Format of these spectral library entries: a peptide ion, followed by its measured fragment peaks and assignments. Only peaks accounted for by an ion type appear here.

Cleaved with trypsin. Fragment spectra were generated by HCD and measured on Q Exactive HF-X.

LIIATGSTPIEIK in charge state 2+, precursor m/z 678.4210
<peaks>
129.10=25% y1-H2O
130.09=13% y1-NH3
147.11=31% y1
157.14=14% int IA-CO
173.10=11% int AT
185.13=24% int IA
199.18=100% a2
215.14=5% int IE-CO
227.18=99% b2
243.14=8% int IE
260.20=10% y2
286.18=6% int IAT
298.22=19% int IIA
340.26=16% b3
389.25=6% y3
399.27=8% int IIAT
411.31=5% b4
464.27=6% y9-H2O++
499.78=7% y10-H2O++
556.33=8% y11-H2O++
599.38=23% y5
700.44=5% y6
787.47=6% y7
844.49=21% y8
945.54=33% y9
998.57=5% y10-H2O
1016.58=31% y10
1129.66=24% y11
</peaks>
Probability correct: 99%

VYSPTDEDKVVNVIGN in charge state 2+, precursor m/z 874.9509
<peaks>
133.06=55% y1
136.08=51% imm(Y)
171.12=13% int IG
173.06=32% y2-NH3
186.13=17% int VN-CO
190.09=58% y2
213.16=10% int VI
214.12=40% int VN
235.15=100% a2
251.11=15% int YS
263.14=84% b2
270.19=21% int VIG
286.14=10% y3-NH3
303.17=70% y3
313.19=21% int VVN
314.14=9% int PTD
327.21=14% int NVI
350.18=49% b3
516.29=11% y5
535.29=13% y10-NH3++
558.21=11% int PTDED
592.80=29% y11-NH3++
665.33=9% b12-H2O++
665.83=17% b12-NH3++
674.33=22% b12++
686.31=12% int PTDEDK
700.37=12% y13++
715.36=9% b13-NH3++
723.87=12% b13++
1035.48=9% b9
1134.55=20% b10
1184.60=31% y11-NH3
1233.61=19% b11
1347.67=16% b12
1399.73=21% y13
1446.73=21% b13
1486.77=16% y14
</peaks>
Probability correct: 99%